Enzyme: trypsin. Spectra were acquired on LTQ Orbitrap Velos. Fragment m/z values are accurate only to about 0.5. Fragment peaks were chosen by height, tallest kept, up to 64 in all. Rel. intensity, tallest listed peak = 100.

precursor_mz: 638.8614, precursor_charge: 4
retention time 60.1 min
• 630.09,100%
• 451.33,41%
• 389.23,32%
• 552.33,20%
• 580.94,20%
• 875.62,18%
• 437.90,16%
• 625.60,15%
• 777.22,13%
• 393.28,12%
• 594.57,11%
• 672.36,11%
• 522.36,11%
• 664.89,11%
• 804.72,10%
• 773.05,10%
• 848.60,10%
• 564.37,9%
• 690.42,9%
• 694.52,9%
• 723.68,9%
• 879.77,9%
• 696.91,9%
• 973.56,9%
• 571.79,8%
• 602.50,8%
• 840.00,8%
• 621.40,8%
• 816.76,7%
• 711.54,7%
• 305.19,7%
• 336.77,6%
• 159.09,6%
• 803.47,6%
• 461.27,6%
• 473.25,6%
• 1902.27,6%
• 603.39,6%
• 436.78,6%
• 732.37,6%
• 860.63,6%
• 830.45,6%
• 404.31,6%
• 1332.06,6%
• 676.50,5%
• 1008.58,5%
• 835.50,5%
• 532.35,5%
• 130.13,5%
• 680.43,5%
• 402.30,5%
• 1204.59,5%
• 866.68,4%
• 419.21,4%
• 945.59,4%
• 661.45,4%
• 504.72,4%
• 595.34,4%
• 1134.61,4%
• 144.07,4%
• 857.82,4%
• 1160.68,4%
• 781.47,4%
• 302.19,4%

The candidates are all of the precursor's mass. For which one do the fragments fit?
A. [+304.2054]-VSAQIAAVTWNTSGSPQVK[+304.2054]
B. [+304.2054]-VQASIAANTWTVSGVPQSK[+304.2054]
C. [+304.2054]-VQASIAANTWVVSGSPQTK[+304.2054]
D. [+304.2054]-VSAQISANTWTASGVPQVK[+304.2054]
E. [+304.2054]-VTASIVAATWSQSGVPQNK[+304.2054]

(C)
Per candidate, the matched b and y ions number 9 for A, 12 for B, 19 for C, 6 for D and 6 for E.

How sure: 99%
What each peak is: imm. W at 159.09, y4²⁺ at 389.23, b1 at 404.31, b6²⁺ at 437.90, y1 at 451.33, y6²⁺ at 461.27, y7²⁺ at 504.72, b2 at 532.35, y2 at 552.33, b9-H2O²⁺ at 571.79, b9²⁺ at 580.94, b10-H2O²⁺ at 664.89, b4-H2O at 672.36, y3 at 680.43, b4 at 690.42, y10²⁺ at 696.91, b11²⁺ at 723.68, b12²⁺ at 773.05, y4 at 777.22, b5 at 803.47, y12²⁺ at 804.72, b13²⁺ at 816.76, y13²⁺ at 840.00, y14-H2O²⁺ at 866.68, y14²⁺ at 875.62, b15-H2O²⁺ at 879.77, b7 at 945.59, y7 at 1008.58, b9 at 1160.68